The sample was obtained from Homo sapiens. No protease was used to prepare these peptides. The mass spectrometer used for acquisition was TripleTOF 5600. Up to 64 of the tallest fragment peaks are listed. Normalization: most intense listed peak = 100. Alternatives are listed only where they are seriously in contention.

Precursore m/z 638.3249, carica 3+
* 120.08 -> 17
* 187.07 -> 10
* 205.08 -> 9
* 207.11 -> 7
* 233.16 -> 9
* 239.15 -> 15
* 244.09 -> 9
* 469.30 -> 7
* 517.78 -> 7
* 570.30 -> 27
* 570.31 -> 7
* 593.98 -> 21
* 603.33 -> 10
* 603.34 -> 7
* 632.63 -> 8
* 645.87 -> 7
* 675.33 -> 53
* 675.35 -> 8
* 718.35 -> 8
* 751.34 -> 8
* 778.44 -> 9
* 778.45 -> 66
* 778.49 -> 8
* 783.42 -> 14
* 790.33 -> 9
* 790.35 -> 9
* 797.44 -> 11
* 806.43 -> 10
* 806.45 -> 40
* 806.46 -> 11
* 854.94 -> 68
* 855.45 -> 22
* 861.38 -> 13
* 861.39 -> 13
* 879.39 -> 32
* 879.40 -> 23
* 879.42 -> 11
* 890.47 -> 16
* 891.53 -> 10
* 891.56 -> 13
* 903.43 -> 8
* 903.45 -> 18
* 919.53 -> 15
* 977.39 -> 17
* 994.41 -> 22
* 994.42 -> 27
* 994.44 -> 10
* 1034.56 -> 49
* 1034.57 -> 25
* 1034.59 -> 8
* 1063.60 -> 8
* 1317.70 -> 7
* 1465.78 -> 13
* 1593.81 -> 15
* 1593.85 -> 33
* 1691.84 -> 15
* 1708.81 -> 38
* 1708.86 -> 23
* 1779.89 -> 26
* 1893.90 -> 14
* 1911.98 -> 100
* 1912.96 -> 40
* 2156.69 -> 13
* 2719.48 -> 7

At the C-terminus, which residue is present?
Aspartate, D.

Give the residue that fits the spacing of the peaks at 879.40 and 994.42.
The separation is 115.02, consistent with aspartate (D) at residue mass 115.03.

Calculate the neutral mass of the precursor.
1911.953 Da, where the mass equals 3 times (m/z − 1.00728).

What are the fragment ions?
y2 +AD	205.08
y6	751.34
y7 +Q	879.40
y8 +D	994.42
b7	806.45
b8 +L	919.53
b9 +D	1034.56
b9++	517.78
b12 +QRF	1465.78
b13 +Q	1593.85
b13++	797.44
b14 +D	1708.86
b14++	854.94
b15 +A	1779.89
b15++	890.47
y2-H2O	187.07
y7-H2O	861.39
y8-NH3	977.39
b2-NH3	239.15
b2-NH3++	120.08
b14-NH3	1691.84
a7	778.45
precursor-NH3+++	632.63
precursor	1912.96

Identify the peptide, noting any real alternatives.
VRKTSSFLDQRFQDAD, probability 0.99

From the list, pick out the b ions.
b7, b8, b9, b12, b13, b14 and b15.

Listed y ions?
y2, y6, y7 and y8.

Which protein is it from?
Endothelin-converting enzyme 1 (ECE1, P42892), residues 399 to 414.

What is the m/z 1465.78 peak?
You are looking at b12 at m/z 1465.78, which corresponds to the first 12 residues (VRKTSSFLDQRF), charge 1+.